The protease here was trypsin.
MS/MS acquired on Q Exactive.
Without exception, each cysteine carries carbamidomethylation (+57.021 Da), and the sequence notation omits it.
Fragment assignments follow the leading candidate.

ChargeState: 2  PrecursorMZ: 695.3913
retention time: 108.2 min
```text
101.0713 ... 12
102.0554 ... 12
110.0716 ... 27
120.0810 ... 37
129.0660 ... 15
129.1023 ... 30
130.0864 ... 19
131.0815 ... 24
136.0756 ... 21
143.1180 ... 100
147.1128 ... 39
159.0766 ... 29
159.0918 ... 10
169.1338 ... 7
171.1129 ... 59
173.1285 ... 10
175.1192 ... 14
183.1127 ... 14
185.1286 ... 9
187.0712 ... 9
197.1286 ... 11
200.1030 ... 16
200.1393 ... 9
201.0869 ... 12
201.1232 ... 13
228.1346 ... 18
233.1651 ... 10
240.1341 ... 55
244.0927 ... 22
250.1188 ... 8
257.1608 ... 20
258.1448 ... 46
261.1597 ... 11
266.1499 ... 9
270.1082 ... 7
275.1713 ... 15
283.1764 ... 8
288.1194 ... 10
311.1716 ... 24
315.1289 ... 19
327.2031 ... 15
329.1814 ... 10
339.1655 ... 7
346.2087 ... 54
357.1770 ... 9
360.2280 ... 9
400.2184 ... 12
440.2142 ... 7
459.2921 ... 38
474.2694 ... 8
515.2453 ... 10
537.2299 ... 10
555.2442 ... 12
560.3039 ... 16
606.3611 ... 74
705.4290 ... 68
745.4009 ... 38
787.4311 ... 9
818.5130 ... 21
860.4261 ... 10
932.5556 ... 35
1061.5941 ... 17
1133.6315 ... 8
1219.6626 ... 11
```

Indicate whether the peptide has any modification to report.
Modifications to report: none.

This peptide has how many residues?
The peptide is 13 residues long.

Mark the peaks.
147.1128	y1
275.1713	y2
346.2087	y3
459.2921	y4
606.3611	y5
705.4290	y6
818.5130	y7
932.5556	y8
1061.5941	y9
1219.6626	y11
171.1129	b2
258.1448	b3
329.1814	b4
129.1023	y1-18
130.0864	y1-17
257.1608	y2-18
240.1341	b3-18
311.1716	b4-18
440.2142	b5-18
555.2442	b6-17
143.1180	a2
131.0815	internal SA-28
159.0766	internal SA
173.1285	internal LS-28
183.1127	internal LS-18
185.1286	internal LA
200.1030	internal AQ
200.1393	internal NL-28
201.0869	internal AE
201.1232	internal LS
228.1346	internal NL
233.1651	internal FL-28
244.0927	internal EN
261.1597	internal FL
270.1082	internal SAE-18
288.1194	internal SAE
315.1289	internal AEN
327.2031	internal NLV
339.1655	internal ENL-18
357.1770	internal ENL
360.2280	internal LVF
474.2694	internal NLVF
101.0713	Q immonium
102.0554	E immonium
120.0810	F immonium

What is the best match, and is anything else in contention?
GLSAENLVFLAQK
Confidence: 0.99

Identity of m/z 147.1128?
Ion: y1. m/z: 147.1128. Corresponds to the last residue (K), charge 1+.

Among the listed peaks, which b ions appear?
b2, b3 and b4.

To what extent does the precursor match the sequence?
Against the calculated m/z of 695.3905, the error is +1.2 ppm.